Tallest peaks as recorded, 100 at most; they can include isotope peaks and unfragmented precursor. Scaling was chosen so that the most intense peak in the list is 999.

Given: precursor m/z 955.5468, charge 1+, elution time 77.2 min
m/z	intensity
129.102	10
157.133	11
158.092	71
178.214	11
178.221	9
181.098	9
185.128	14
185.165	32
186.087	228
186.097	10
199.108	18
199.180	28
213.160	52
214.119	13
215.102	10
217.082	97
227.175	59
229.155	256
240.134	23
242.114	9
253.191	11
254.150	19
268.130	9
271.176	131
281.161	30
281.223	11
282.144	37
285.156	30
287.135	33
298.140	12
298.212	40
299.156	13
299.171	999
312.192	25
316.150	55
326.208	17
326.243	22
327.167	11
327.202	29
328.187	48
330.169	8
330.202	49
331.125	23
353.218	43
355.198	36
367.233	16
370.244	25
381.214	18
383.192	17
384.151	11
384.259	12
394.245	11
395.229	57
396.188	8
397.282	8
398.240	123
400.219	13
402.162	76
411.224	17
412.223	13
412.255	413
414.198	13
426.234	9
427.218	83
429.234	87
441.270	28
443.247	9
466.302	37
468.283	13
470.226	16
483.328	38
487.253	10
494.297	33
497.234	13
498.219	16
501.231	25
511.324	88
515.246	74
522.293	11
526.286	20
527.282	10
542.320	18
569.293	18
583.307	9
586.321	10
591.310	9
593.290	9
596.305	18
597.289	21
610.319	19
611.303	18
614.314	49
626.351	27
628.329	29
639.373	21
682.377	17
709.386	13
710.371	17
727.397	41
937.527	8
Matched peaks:
  229.16 y2
  330.20 y3
  186.09 b2
  299.17 b3
  412.26 b4
  511.32 b5
  626.35 b6
  727.40 b7
  312.19 y3-H2O
  427.22 y4-H2O
  526.29 y5-H2O
  639.37 y6-H2O
  394.25 b4-H2O
  395.23 b4-NH3
  494.30 b5-NH3
  709.39 b7-H2O
  710.37 b7-NH3
  158.09 a2
  271.18 a3
  384.26 a4
  483.33 a5
  937.53 precursor-H2O
  157.13 internal AI-CO
  181.10 internal TP-H2O
  185.13 internal AI
  185.17 internal LV-CO
  199.11 internal TP
  199.18 internal IL-CO
  213.16 internal LV
  215.10 internal VD
  217.08 internal DT
  227.18 internal IL
  298.14 internal VDT-H2O
  298.21 internal AIL
  316.15 internal VDT
  326.24 internal ILV
  328.19 internal LVD
  397.28 internal AILV
  429.23 internal LVDT
  441.27 internal ILVD
Plausible peptides: {"NAILVDTPL": "high, 99%"}
Intensity explained: 72%; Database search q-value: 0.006; Taxon: Homo sapiens; Observed mass: 954.540 Da; Residues the ladder does not order: N1-A2, P8-L9

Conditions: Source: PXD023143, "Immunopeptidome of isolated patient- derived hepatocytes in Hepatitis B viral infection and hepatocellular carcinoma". The sample under study is from Homo sapiens. The sample: extract: HLA-I bound peptides (immunoprecipitation). Digestion protocol: none (no protease). Instrument: Orbitrap Fusion Lumos; fragmentation: HCD.